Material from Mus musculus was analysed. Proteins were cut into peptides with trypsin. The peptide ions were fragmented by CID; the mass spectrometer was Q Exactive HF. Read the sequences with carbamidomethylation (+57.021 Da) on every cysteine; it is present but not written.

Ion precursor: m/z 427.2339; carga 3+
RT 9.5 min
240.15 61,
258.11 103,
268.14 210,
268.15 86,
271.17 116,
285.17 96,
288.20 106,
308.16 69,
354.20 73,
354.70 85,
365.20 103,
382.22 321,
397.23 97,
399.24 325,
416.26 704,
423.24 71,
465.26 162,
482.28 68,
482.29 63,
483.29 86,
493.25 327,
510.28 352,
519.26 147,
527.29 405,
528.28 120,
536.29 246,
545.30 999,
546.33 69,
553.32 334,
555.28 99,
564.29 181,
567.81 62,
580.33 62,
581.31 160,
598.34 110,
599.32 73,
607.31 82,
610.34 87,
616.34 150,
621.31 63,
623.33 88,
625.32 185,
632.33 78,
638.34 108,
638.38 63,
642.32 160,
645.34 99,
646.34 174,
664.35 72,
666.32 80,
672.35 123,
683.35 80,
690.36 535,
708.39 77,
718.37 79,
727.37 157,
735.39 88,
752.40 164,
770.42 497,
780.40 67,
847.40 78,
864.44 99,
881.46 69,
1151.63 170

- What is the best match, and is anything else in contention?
  QRPQAT(-h2o)AEQIR
Probability correct: 0.90

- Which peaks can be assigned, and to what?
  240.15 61 n/a,
258.11 103 internal-EQ,
268.14 210 b2-NH3,
268.15 86 n/a,
271.17 116 y2-NH3,
285.17 96 b2,
288.20 106 y2,
308.16 69 n/a,
354.20 73 n/a,
354.70 85 n/a,
365.20 103 b3-NH3,
382.22 321 b3,
397.23 97 n/a,
399.24 325 y3-NH3,
416.26 704 y3,
423.24 71 n/a,
465.26 162 n/a,
482.28 68 a4,
482.29 63 n/a,
483.29 86 n/a,
493.25 327 b4-NH3,
510.28 352 b4,
519.26 147 n/a,
527.29 405 y4-H2O,
528.28 120 y4-NH3,
536.29 246 n/a,
545.30 999 y4,
546.33 69 n/a,
553.32 334 a5,
555.28 99 n/a,
564.29 181 b5-NH3,
567.81 62 y10-NH3²⁺,
580.33 62 n/a,
581.31 160 b5,
598.34 110 y5-H2O,
599.32 73 y5-NH3,
607.31 82 n/a,
610.34 87 n/a,
616.34 150 y5,
621.31 63 n/a,
623.33 88 n/a,
625.32 185 n/a,
632.33 78 n/a,
638.34 108 n/a,
638.38 63 n/a,
642.32 160 n/a,
645.34 99 n/a,
646.34 174 b6-H2O,
664.35 72 b6,
666.32 80 n/a,
672.35 123 n/a,
683.35 80 n/a,
690.36 535 n/a,
708.39 77 n/a,
718.37 79 b7-NH3,
727.37 157 n/a,
735.39 88 b7,
752.40 164 y7-H2O,
770.42 497 y7,
780.40 67 n/a,
847.40 78 b8-NH3,
864.44 99 b8,
881.46 69 y8-NH3,
1151.63 170 y10

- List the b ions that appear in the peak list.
  b2, b3, b4, b5, b6, b7 and b8.